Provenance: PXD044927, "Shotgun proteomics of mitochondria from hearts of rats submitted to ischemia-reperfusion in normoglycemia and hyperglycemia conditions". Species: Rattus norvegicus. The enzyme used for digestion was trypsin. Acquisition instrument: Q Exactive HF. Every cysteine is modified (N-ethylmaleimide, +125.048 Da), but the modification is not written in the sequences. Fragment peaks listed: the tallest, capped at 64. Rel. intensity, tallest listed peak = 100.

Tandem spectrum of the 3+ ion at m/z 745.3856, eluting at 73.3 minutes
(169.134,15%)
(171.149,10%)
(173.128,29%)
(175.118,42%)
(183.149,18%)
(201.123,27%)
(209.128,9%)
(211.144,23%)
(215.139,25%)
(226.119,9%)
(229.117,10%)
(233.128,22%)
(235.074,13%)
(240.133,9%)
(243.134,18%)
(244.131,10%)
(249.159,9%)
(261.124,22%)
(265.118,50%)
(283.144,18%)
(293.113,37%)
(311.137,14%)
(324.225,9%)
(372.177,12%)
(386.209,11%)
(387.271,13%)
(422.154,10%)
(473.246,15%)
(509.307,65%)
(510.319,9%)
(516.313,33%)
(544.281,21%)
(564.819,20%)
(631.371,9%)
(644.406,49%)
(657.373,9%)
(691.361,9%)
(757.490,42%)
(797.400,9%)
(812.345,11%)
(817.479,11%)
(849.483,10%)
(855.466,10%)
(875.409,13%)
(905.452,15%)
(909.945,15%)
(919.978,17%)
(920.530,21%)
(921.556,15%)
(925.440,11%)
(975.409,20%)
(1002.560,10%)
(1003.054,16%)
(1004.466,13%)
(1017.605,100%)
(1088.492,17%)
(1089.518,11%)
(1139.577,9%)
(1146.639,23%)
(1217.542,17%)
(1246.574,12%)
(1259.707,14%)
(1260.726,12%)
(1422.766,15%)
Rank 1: YEEDKFYLEPYLKEVIR
Conf.: secure, 99%
Backbone bonds with an ion: 12 of 16
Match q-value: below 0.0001
Measured neutral mass: 2233.135 Da
Order not fixed by the main ion series: Y1-E2, K5-F6, P10-Y11, V15-I16
Labelled peaks:
(169.134,15%) [?]
(171.149,10%) [?]
(173.128,29%) [?]
(175.118,42%) [y1]
(183.149,18%) [?]
(201.123,27%) [internal EV-CO]
(209.128,9%) [?]
(211.144,23%) [?]
(215.139,25%) [internal LE-CO]
(226.119,9%) [?]
(229.117,10%) [internal EV]
(233.128,22%) [internal PY-CO]
(235.074,13%) [?]
(240.133,9%) [?]
(243.134,18%) [internal LE]
(244.131,10%) [?]
(249.159,9%) [?]
(261.124,22%) [internal PY]
(265.118,50%) [a2]
(283.144,18%) [internal FY-CO]
(293.113,37%) [b2]
(311.137,14%) [internal FY]
(324.225,9%) [?]
(372.177,12%) [?]
(386.209,11%) [?]
(387.271,13%) [y3]
(422.154,10%) [b3]
(473.246,15%) [?]
(509.307,65%) [y8++]
(510.319,9%) [?]
(516.313,33%) [y4]
(544.281,21%) [?]
(564.819,20%) [y9-H2O++]
(631.371,9%) [?]
(644.406,49%) [y5]
(657.373,9%) [?]
(691.361,9%) [?]
(757.490,42%) [y6]
(797.400,9%) [?]
(812.345,11%) [b6]
(817.479,11%) [?]
(849.483,10%) [y13++]
(855.466,10%) [?]
(875.409,13%) [?]
(905.452,15%) [?]
(909.945,15%) [?]
(919.978,17%) [?]
(920.530,21%) [?]
(921.556,15%) [?]
(925.440,11%) [?]
(975.409,20%) [b7]
(1002.560,10%) [?]
(1003.054,16%) [?]
(1004.466,13%) [?]
(1017.605,100%) [y8]
(1088.492,17%) [b8]
(1089.518,11%) [?]
(1139.577,9%) [?]
(1146.639,23%) [y9]
(1217.542,17%) [b9]
(1246.574,12%) [?]
(1259.707,14%) [?]
(1260.726,12%) [?]
(1422.766,15%) [?]